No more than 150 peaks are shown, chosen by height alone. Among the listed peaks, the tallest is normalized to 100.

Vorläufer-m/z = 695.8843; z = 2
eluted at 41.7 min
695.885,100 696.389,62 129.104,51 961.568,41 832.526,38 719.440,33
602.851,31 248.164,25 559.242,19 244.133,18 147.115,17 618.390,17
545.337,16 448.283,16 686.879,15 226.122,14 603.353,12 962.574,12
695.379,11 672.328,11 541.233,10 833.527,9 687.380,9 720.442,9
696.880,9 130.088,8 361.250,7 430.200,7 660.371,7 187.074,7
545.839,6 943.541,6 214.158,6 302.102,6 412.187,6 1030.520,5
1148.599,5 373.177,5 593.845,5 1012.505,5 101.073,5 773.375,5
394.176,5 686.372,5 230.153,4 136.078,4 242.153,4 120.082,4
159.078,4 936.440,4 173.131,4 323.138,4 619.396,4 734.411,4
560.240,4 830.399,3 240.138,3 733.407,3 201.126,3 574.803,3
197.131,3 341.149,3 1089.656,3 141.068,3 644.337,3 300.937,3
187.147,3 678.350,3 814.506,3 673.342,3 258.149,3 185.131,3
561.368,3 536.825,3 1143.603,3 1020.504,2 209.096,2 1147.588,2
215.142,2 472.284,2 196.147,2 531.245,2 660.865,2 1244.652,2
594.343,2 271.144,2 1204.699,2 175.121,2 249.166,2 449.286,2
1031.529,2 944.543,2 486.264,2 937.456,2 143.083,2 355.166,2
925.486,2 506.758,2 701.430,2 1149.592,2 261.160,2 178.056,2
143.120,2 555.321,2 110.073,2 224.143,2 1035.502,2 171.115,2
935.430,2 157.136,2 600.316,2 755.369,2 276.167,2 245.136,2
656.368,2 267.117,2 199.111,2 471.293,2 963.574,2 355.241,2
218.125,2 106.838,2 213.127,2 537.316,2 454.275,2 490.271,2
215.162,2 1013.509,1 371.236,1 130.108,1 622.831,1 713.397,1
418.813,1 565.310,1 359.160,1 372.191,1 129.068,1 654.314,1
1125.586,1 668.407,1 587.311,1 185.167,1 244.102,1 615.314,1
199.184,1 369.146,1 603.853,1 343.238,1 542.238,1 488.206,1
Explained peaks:
y_1	147.115
y_2	248.164
y_3	361.250
y_4	448.283
y_5	561.368
y_6	618.390
y_7	719.440
y_8	832.526
y_9	961.568
y_10++	545.337
y_11	1204.699
y_11++	602.851
y_12++	660.371
b_2	187.074
b_3	302.102
b_4	430.200
b_5	559.242
b_6	672.328
b_7	773.375
b_8	830.399
b_10	1030.520
b_11	1143.603
b_12	1244.652
b_12++	622.831
y_1-H2O	129.104
y_1-NH3	130.088
y_2-H2O	230.153
y_3-H2O	343.238
y_7-H2O	701.430
y_9-H2O++	472.284
y_10-NH3++	536.825
y_11-H2O++	593.845
b_4-H2O	412.187
b_5-H2O	541.233
b_6-H2O	654.314
b_7-H2O	755.369
b_10-H2O	1012.505
b_10-H2O++	506.758
b_11-H2O	1125.586
a_2	159.078
a_5	531.245
a_6	644.337
p-H2O++	686.879
p++	695.885
int(GL-CO)	143.120
int(GL)	171.115
int(LS-CO)	173.131
int(LT-CO)	187.147
int(LT-H2O)	197.131
int(LS)	201.126
int(LT)	215.142
int(KE-H2O)	240.138
int(DK)	244.133
int(KE)	258.149
int(DKE-H2O)	355.166
int(DDK)	359.160
int(KEL)	371.236
int(DKE)	373.177
int(DKEL)	486.264
int(DDKE)	488.206
y_1-H2O isotope	130.108
int(DK) isotope	245.136
y_2 isotope	249.166
y_4 isotope	449.286
b_5-H2O isotope	542.238
y_10++ isotope	545.839
b_5 isotope	560.240
y_11-H2O++ isotope	594.343
y_11++ isotope	603.353
y_11++ 2nd isotope	603.853
y_6 isotope	619.396
p-H2O++ isotope	687.380
p++ isotope	696.389
y_7 isotope	720.442
y_8 isotope	833.527
y_9 isotope	962.574
y_9 2nd isotope	963.574
b_10-H2O isotope	1013.509
b_10 isotope	1031.529
What it could be:
- ADDKELTGLSLTK, 0.99
Molecular formula: C59H103N15O23 | Theoretical neutral mass: 1389.7351 Da | Precursor mass error: +13.6 ppm | Matched intensity: 79% | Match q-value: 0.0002 | Protein: S41 family peptidase (RAK27_17835, A0AAW9JUJ5) | Position in protein: 166-178 | Organism: Carnobacterium maltaromaticum | Observed mass: 1389.754 Da

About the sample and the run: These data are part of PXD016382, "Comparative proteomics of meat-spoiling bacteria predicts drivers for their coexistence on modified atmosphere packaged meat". The sample: material: bacterial cells; medium: meat simulation medium; time: exponential growth phase. The enzyme used for digestion was trypsin. Run on Q Exactive HF-X, fragmented with HCD.